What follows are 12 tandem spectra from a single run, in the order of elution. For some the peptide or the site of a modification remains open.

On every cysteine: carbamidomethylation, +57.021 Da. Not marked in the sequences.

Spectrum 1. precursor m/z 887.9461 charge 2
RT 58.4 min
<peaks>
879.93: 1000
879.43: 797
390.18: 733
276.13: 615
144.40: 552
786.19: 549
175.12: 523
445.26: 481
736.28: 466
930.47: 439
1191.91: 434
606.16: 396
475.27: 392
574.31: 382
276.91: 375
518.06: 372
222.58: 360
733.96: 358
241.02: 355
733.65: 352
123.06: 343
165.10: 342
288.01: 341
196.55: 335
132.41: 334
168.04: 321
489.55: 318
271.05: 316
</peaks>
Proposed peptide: FQNINVENIEENRR [90%]
Modifications: none
Chemical formula: C74H119N25O26
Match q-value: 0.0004
Protein's organism: Sparus aurata
Peak labels:
175.12 → y1
276.13 → b2
390.18 → b3
445.26 → y3
574.31 → y4
879.43 → precursor-NH3++
879.93 → precursor-NH3++ isotope
930.47 → y7

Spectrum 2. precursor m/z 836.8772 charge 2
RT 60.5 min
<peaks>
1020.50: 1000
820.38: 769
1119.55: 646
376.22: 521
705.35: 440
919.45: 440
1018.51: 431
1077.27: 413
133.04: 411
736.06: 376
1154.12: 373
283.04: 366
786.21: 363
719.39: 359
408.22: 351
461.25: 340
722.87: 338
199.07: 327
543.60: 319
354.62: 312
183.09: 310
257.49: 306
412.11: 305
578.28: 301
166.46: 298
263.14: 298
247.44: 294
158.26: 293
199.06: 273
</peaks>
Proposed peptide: YSCELTVDTNTVDR [90%]
Modifications: only the fixed ones
Chemical formula: C68H109N19O28S
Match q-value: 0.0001
Peak labels:
133.04 → Imm-C(cam)
705.35 → y6
820.38 → y7
919.45 → y8
1020.50 → y9

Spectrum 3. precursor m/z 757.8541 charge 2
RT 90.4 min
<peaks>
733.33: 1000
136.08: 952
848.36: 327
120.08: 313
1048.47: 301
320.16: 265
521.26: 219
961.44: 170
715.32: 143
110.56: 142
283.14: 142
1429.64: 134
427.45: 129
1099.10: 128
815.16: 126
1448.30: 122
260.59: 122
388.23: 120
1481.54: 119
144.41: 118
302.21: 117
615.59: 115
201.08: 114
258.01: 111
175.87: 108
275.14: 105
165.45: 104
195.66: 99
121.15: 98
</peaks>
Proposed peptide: VGYFSLDPDSTADK [90%]
Modifications: none
Chemical formula: C67H99N15O25
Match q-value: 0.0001
Protein's organism: Sparus aurata
Peak labels:
120.08 → Imm-F
136.08 → Imm-Y
320.16 → b3
521.26 → y5
715.32 → y7-H2O
733.33 → y7
848.36 → y8
961.44 → y9
1048.47 → y10

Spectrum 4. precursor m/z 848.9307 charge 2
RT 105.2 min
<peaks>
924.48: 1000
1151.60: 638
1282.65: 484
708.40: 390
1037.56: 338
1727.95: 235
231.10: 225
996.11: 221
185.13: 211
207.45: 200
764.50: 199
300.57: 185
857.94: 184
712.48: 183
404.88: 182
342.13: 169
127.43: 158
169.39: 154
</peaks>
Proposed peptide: IATEMNLSETAFITR [90%]
Modifications: none
Chemical formula: C73H121N19O25S
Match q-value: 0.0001
Protein's organism: Sparus aurata
Peak labels:
185.13 → b2
231.10 → TE internal
708.40 → y6
924.48 → y8
1037.56 → y9
1151.60 → y10
1282.65 → y11

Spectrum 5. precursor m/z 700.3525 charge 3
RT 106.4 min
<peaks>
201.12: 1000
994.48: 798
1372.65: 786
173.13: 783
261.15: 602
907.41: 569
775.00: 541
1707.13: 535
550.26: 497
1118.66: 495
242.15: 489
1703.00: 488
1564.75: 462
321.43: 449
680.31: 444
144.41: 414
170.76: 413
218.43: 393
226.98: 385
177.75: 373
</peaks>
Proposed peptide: LSLQDAVHQSIIDESMANK [90%]
Modifications: none
Chemical formula: C88H147N25O32S
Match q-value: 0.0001
Protein's organism: Sparus aurata
Peak labels:
173.13 → a2
201.12 → b2
261.15 → y2
550.26 → y5
907.41 → y8
1372.65 → y12

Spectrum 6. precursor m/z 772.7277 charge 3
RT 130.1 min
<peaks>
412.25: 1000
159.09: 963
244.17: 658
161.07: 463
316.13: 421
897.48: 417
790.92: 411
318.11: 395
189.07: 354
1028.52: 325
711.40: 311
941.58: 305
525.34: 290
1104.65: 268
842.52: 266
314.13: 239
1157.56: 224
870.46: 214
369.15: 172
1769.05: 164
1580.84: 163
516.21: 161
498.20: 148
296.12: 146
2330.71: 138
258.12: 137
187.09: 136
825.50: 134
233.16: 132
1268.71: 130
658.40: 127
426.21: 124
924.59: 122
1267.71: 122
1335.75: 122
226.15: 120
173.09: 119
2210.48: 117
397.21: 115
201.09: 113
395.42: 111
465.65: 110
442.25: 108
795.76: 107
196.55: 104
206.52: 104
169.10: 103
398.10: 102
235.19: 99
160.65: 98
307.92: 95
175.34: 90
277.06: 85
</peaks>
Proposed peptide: GMEFLSAPDTYYVALRQNLK [90%]
Modifications: none
Chemical formula: C105H162N26O31S
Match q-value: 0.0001
Protein's organism: Sparus aurata
Peak labels:
161.07 → a2
189.07 → b2
296.12 → PDT-H2O internal
314.13 → PDT internal
318.11 → b3
658.40 → y5
790.92 → y13++
825.50 → y7-NH3
842.52 → y7
941.58 → y8
1104.65 → y9
1267.71 → y10
1268.71 → y10 isotope
1580.84 → y13

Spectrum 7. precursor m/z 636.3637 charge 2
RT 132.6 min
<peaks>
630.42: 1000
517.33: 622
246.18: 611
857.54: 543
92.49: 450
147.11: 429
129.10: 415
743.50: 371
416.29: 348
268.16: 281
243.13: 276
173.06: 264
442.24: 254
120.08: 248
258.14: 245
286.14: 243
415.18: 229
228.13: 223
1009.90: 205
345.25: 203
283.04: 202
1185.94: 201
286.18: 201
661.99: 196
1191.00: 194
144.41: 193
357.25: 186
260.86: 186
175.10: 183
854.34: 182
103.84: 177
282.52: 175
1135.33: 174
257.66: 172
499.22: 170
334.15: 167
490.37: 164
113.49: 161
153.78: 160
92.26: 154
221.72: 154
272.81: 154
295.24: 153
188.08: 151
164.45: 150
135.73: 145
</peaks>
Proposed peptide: GDIENLLTAVVK [99%]
Modifications: none
Chemical formula: C56H98N14O19
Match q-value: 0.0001
Peak labels:
129.10 → y1-H2O
147.11 → y1
173.06 → b2
228.13 → NL internal
243.13 → IE internal
246.18 → y2
258.14 → a3
268.16 → LTA-H2O internal
286.14 → b3
286.18 → LTA internal
345.25 → y3
415.18 → b4
416.29 → y4
517.33 → y5
630.42 → y6
743.50 → y7
857.54 → y8

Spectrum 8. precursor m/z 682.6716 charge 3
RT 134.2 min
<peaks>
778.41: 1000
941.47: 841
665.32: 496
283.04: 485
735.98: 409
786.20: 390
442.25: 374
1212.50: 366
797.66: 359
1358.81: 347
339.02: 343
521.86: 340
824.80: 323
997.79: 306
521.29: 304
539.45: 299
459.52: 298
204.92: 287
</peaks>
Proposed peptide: VLNESFAACLYLENQFK [60%]
Peak labels:
665.32 → y5
778.41 → y6
941.47 → y7

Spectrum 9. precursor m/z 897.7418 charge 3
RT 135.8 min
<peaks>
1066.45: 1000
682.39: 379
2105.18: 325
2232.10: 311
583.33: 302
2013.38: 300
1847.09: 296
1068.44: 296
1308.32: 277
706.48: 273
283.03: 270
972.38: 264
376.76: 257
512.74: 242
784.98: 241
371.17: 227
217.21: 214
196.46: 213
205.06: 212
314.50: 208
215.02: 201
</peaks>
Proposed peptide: CPLLVVVGEDDQNWPASESAMDMK [60%]
Peak labels:
371.17 → b3
583.33 → b5
682.39 → b6
1066.45 → y10

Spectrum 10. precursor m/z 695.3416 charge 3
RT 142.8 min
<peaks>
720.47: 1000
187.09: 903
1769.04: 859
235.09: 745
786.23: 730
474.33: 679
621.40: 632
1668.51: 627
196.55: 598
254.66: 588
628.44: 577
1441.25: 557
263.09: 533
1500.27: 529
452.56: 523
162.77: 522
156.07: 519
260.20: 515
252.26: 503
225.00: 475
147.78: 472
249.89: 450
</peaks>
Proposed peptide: MMMEPLSVNDSEVFTIIK [90%]
Modifications: none
Chemical formula: C91H150N20O29S3
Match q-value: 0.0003
Protein's organism: Sparus aurata
Peak labels:
235.09 → a2
260.20 → y2
263.09 → b2
474.33 → y4
621.40 → y5
720.47 → y6

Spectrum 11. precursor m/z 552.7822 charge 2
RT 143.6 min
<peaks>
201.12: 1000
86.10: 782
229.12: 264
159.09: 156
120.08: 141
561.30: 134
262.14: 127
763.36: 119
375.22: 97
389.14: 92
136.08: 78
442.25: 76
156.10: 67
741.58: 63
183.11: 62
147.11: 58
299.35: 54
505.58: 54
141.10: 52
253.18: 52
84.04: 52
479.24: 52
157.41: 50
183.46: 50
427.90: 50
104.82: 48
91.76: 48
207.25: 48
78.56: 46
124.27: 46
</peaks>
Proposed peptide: DLLSDWLDK [99%]
Modifications: none
Chemical formula: C50H77N11O17
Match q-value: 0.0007
Protein's organism: Sparus aurata
Peak labels:
86.10 → Imm-L/I
147.11 → y1
159.09 → Imm-W
201.12 → a2
229.12 → b2
262.14 → y2
375.22 → y3
389.14 → SDW internal
561.30 → y4
763.36 → y6

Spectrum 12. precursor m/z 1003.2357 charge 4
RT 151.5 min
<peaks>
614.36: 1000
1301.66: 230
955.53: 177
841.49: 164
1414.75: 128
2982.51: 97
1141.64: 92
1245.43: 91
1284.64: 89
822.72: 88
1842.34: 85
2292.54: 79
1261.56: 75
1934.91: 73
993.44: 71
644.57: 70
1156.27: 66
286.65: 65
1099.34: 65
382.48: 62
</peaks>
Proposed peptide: FVVASGEDMGSVEDESVDAVVCTLVLCSVNNIPQTLR [60%]
Peak labels:
614.36 → y5
841.49 → y7
955.53 → y8
993.44 → b10
1141.64 → y10
1284.64 → y11-NH3
1301.66 → y11
1414.75 → y12

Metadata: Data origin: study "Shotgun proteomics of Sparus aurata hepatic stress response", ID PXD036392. Sample: Sparus aurata. Sample conditions: material: liver; trial: net handling; time: 45 days. The proteins had been digested by trypsin. What were the spectra measured on? Q Exactive.